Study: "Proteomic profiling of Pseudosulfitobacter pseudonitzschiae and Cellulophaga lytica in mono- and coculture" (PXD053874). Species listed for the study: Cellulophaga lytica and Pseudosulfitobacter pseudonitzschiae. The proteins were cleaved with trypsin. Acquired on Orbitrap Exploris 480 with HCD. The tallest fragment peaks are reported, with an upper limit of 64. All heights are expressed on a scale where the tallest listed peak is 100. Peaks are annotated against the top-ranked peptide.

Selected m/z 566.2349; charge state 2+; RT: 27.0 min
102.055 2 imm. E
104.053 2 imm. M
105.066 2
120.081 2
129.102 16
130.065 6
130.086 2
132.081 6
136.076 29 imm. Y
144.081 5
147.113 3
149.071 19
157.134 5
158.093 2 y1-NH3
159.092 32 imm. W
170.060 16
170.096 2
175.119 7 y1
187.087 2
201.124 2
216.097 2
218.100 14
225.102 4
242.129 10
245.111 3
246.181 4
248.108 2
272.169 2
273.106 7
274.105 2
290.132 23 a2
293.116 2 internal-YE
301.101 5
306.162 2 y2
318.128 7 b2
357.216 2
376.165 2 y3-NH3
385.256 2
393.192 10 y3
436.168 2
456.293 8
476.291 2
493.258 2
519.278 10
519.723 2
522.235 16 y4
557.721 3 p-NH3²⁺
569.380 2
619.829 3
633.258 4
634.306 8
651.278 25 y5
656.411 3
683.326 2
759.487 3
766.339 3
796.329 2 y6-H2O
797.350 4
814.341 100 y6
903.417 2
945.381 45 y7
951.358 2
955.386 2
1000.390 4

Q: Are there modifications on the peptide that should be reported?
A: No modification to report.

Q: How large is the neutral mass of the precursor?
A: Mass (neutral) 1130.455 Da, computed as (m/z − 1.00728) × 2.

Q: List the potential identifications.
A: WMYEESMR
How sure: high, 99%
Probable co-eluting peptide: SQFAHTLNGSSLALPR, 3+, precursor 566.97. Ions: b2 216.097, y3 385.256, y4 456.293, y5 569.380, y6 656.411